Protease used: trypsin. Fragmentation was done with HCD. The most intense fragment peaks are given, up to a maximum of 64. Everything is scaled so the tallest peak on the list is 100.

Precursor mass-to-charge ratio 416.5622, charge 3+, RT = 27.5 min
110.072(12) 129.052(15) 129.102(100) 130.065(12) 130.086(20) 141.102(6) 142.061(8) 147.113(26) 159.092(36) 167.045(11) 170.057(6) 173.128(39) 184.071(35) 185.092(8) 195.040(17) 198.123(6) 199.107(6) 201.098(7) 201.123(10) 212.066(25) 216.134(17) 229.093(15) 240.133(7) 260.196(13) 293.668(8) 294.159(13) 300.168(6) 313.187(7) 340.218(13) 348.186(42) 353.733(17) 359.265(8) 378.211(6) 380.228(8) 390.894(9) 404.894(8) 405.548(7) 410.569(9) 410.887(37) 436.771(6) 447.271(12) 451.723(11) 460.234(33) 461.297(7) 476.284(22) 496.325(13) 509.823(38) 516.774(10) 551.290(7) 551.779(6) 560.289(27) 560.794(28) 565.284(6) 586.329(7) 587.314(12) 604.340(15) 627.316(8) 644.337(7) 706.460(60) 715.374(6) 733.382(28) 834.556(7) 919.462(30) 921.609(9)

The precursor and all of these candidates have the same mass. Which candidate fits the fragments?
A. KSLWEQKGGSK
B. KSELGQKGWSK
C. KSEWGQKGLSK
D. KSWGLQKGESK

A, peptide KSLWEQKGGSK. For the b and y ions, the match counts are 12 for A, 5 for B, 5 for C and 5 for D.

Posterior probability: 0.99
Fragment annotation:
- 129.102: y1-H2O
- 348.186: y4
- 173.128: internal SL-CO
- 410.887: prec-NH3+++
- 159.092: immonium W
- 460.234: y8++
- 919.462: y8
- 733.382: y7
- 560.794: y10++ isotope
- 560.289: y10++
- 147.113: y1
- 476.284: y5
- 130.086: y1-NH3
- 216.134: b2
- 604.340: y6
- 294.159: y6-NH3++
- 587.314: y6-NH3
- 451.723: y8-NH3++
- 201.123: internal SL
- 516.774: y9++
- 293.668: y6-H2O++
- 627.316: b5-NH3
- 586.329: y6-H2O
- 644.337: b5
- 551.290: b10++
- 715.374: y7-H2O
- 199.107: b2-NH3
- 551.779: y10-NH3++
- 300.168: internal LW
- 198.123: b2-H2O